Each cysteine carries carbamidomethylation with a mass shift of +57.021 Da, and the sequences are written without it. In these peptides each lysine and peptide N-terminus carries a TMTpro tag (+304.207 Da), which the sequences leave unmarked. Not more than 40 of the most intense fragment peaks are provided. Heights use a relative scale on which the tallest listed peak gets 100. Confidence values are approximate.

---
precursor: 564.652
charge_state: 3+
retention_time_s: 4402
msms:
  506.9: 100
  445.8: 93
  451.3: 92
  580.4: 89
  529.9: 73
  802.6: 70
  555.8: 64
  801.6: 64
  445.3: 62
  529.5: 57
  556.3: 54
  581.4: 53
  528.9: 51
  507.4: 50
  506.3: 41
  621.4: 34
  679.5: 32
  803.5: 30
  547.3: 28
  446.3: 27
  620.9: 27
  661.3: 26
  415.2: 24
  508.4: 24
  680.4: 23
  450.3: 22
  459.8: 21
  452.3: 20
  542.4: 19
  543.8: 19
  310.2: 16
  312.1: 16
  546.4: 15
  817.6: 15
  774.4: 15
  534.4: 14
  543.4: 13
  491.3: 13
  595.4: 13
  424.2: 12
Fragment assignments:
ion	m/z
y2 +HR	312.1
y5 +SFD	661.3
y6 +L	774.4
b6^2+	459.8
b7-H2O^2+	507.4
Sequence: QVTTLALSFDHR
Est. probability: 0.70
Observed mass: 1690.934 Da

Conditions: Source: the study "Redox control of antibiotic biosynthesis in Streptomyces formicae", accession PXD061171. The origin of the sample is Streptomyces formicae. Recorded for this sample: material: whole-cell biomass; medium: SFM agar; time: 5 days growth. Digestion of the proteins employed trypsin. Recorded with CID fragmentation (instrument: Orbitrap Eclipse). Fragments were measured at unit resolution, so match them within 0.5 m/z.